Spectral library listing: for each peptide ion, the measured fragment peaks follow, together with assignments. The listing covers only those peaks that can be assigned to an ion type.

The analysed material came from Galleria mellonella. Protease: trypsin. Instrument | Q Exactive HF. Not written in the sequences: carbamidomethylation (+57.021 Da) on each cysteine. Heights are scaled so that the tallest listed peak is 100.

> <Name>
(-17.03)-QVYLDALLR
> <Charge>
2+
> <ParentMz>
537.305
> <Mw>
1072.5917
No.|Ion m/z|relative abundance|Annotation
1|229.12|5|int(LD)
2|249.16|18|int(YL-CO)
3|271.18|11|y2-NH3
4|277.15|5|int(YL)
5|288.20|14|y2
6|300.16|7|int(LDA)
7|346.18|5|a3
8|374.17|12|b3
9|384.26|3|y3-NH3
10|392.18|12|int(YLD)
11|401.29|15|y3
12|472.33|48|y4
13|569.35|4|y5-H2O
14|587.35|100|y5
15|700.44|41|y6
16|863.50|8|y7
Confidence: firm, 99%

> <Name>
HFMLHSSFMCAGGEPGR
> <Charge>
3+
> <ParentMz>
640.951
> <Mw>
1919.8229
No.|Ion m/z|relative abundance|Annotation
1|257.14|16|a2
2|285.14|28|b2
3|312.17|36|y3-NH3
4|329.19|80|y3
5|333.66|42|b5²⁺
6|368.17|21|b6-H2O²⁺
7|377.18|40|b6²⁺
8|398.17|18|b3-H2O
9|411.69|82|b7-H2O²⁺
10|416.17|16|b3
11|420.70|26|b7²⁺
12|485.22|34|b8-H2O²⁺
13|494.23|25|b8²⁺
14|515.26|15|y5
15|529.26|40|b4
16|559.75|9|b9²⁺
17|572.28|100|y6
18|638.32|10|a5
19|643.32|90|y7
20|666.32|14|b5
21|803.35|96|y8
22|934.39|39|y9
23|969.43|11|b8-H2O
24|987.45|14|b8
25|1081.45|22|y10
26|1118.48|13|b9
27|1168.48|20|y11
Confidence: firm, 99%

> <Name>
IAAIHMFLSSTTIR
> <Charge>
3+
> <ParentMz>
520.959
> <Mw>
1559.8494
No.|Ion m/z|relative abundance|Annotation
1|201.12|8|int(LS)
2|223.16|6|int(IH-CO)
3|251.15|15|int(IH)
4|256.17|9|b3
5|269.11|26|int(HM)
6|271.18|6|y2-NH3
7|288.20|6|y2
8|322.19|35|int(AIH)
9|382.19|6|int(IHM)
10|389.25|16|y3
11|393.23|25|int(AAIH)
12|416.18|9|int(HMF)
13|453.23|11|int(AIHM)
14|490.30|19|y4
15|506.31|10|b5
16|529.26|5|int(IHMF)
17|536.28|12|b10²⁺
18|577.33|36|y5
19|596.81|33|y10²⁺
20|637.35|13|b6
21|646.36|8|y6-H2O
22|664.36|85|y6
23|724.39|12|y13²⁺
24|777.45|49|y7
25|784.42|15|b7
26|924.52|100|y8
27|1055.56|89|y9
28|1192.62|19|y10
Confidence: firm, 99%

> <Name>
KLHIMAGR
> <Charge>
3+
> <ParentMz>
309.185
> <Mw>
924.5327
No.|Ion m/z|relative abundance|Annotation
1|203.09|4|int(MA)
2|215.11|18|y2-NH3
3|223.16|26|int(LH-CO)
4|232.14|16|y2
5|242.19|4|b2
6|251.15|42|int(LH)
7|286.15|16|y3-NH3
8|303.18|96|y3
9|342.69|21|y6²⁺
10|361.24|15|b3-H2O
11|362.22|40|b3-NH3
12|364.23|6|int(LHI)
13|379.25|20|b3
14|417.19|8|y4-NH3
15|434.22|100|y4
16|475.31|9|b4-NH3
17|492.33|4|b4
18|547.30|50|y5
19|684.36|3|y6
Confidence: firm, 99%